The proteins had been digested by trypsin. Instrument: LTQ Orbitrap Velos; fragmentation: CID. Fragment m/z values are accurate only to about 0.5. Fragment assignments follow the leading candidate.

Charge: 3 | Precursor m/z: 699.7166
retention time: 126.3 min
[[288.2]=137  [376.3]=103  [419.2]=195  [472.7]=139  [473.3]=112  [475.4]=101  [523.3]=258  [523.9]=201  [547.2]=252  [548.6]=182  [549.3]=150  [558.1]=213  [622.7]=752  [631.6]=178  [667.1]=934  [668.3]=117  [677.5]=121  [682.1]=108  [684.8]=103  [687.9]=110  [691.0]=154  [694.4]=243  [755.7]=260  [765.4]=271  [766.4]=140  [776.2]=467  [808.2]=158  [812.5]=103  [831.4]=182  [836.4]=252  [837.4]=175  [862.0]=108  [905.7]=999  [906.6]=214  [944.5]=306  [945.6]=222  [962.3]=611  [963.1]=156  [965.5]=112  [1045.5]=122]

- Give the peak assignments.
  288.2 = y2 +LR; 419.2 = y3 +M; 547.2 = y4 +Q; 694.4 = y5 +F; 765.4 = y6 +A; 836.4 = y7 +A; 965.5 = y8 +E; 831.4 = b5; 944.5 = b6 +I; 1045.5 = b7 +T; 631.6 = b9^2 +SE; 667.1 = b10^2 +A; 776.2 = b12^2 +AF; 905.7 = b14^2 +QM; 962.3 = b15^2 +L; 766.4 = y6+i; 837.4 = y7+i; 945.6 = b6+i

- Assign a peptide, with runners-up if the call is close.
  (tmt)-ILDPYITSEAAFQMLR
How sure: confident, 99%

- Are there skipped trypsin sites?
  Missed cleavages: none.

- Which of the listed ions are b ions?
  b5, b6, b7, b9, b10, b12, b14 and b15.